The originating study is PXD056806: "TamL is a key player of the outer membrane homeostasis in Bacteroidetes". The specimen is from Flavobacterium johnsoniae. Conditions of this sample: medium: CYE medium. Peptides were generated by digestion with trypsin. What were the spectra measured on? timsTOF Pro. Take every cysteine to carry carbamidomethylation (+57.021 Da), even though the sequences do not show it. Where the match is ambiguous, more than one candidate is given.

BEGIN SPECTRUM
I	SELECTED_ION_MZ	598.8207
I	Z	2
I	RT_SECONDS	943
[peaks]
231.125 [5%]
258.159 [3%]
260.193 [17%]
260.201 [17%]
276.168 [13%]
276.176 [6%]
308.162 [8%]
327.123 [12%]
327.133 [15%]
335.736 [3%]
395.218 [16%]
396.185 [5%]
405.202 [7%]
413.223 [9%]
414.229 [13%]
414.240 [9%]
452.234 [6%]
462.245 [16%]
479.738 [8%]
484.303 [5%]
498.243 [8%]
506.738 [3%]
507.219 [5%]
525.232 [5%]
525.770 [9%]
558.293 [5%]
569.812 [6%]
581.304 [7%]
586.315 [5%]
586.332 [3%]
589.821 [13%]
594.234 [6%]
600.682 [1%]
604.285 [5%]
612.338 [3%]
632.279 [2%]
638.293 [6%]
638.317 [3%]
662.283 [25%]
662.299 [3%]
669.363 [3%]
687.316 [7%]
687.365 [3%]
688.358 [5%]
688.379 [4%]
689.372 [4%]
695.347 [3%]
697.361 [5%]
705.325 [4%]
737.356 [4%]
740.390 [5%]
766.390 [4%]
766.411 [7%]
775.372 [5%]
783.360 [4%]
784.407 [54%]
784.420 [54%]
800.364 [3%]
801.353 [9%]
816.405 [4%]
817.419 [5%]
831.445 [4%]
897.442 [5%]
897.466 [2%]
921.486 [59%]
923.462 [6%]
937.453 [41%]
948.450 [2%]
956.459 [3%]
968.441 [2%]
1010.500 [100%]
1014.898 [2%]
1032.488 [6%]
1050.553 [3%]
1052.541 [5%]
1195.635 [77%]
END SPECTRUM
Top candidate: FKHPTPNDIK (prob. 0.90)
Formula: C55H85N15O15; Theoretical neutral mass: 1195.6350 Da; Intensity explained: 32%; Cleavages seen: 6 of 9; Observed mass: 1195.627 Da; Residues whose order the peaks leave open: F1-K2, P6-D8
Peaks accounted for:
y2+ +IK	260.193
y5+ +PND	586.315
y6+ +T	687.365
y7+ +P	784.420
y8+ +H	921.486
b2+ +FK	276.168
b3+ +H	413.223
b8+	937.453
b9+ +I	1050.553
b9++	525.770
y6-H2O+	669.363
y7-H2O+	766.411
y8-H2O++	452.234
b2-H2O+	258.159
b3-H2O+	395.218
prec-H2O++	589.821
internal PTPND	525.232